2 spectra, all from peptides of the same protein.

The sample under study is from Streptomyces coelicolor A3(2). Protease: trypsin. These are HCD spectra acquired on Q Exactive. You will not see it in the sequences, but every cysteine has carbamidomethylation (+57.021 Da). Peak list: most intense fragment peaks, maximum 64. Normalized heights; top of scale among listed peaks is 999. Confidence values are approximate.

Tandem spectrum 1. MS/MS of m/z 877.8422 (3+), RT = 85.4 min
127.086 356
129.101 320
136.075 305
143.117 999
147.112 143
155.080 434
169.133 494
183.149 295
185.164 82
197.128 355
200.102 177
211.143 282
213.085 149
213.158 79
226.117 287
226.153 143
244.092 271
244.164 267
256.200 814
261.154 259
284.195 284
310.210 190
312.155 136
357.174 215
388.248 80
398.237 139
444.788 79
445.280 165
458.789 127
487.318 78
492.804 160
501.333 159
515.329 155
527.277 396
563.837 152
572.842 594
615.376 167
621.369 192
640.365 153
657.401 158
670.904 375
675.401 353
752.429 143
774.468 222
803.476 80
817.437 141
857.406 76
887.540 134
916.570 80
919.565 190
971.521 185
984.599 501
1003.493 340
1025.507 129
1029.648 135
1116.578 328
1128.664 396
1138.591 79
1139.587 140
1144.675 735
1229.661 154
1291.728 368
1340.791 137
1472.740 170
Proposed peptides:
* GPAPKRPVIIDPVYGSPLVTSLINK - 0.99
Peak labels: 1144.675: b11, 572.842: b11 2+, 984.599: y9, 169.133: int PV-CO, 155.080: b2, 1128.664: y11, 670.904: b13 2+, 1291.728: y12, 127.086: a2, 197.128: int PV, 675.401: y6, 129.101: y1-H2O, 136.075: Y immonium, 183.149: int PL-CO, 226.117: b3, 211.143: int PL, 244.164: y4 2+, 261.154: y2, 774.468: y7, 621.369: b12 2+, 310.210: int PVI, 492.804: y9 2+, 515.329: b10 2+, 563.837: b11-H2O 2+, 213.085: int DP, 752.429: b14 2+, 226.153: int PK, 147.112: y1, 1340.791: b13, 312.155: int DPV, 1029.648: b10, 887.540: y8, 458.789: b9 2+, 185.164: int VI-CO, 803.476: b8, 916.570: b9, 213.158: int VI, 487.318: y4

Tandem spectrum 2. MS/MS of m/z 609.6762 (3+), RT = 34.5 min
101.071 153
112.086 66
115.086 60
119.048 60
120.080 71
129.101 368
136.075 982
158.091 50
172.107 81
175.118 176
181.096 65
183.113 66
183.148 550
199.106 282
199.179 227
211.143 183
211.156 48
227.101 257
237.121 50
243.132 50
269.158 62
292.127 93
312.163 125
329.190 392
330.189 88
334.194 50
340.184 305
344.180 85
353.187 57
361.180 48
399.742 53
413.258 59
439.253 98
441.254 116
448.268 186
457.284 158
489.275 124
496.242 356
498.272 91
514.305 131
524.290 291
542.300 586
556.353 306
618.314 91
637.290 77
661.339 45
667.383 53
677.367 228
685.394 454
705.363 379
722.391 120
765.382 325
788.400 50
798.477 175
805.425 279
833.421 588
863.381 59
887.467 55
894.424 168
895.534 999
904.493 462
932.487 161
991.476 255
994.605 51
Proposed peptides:
* RVGGATYQVPIEVKPGR - 0.99
Peak labels: 895.534: y8, 136.075: Y immonium, 833.421: b8, 542.300: b6, 183.148: int PI-CO, 904.493: a9, 685.394: y6, 329.190: y3, 705.363: b7, 556.353: y5, 340.184: int PIE, 524.290: b6-H2O, 805.425: a8, 677.367: a7, 448.268: y8 2+, 211.143: int PI, 175.118: y1, 798.477: y7, 932.487: b9, 457.284: y4, 101.071: Q immonium, 514.305: a6, 312.163: y3-NH3, 441.254: b5, 439.253: int VPIE, 292.127: int YQ, 344.180: b7-H2O 2+, 120.080: b2-NH3 2+, 112.086: R-NH3 immonium, 413.258: a5, 353.187: b7 2+, 667.383: y6-H2O, 399.742: y7 2+, 994.605: y9, 243.132: int IE, 334.194: y6-H2O 2+, 158.091: y1-NH3

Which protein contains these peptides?
Small ribosomal subunit protein uS7 (rspG, Q9L0K4).

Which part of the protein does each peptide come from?
GPAPKRPVIIDPVYGSPLVTSLINK (5-29), RVGGATYQVPIEVKPGR (79-95).

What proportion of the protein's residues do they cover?
42 of 156 amino acid residues (27%).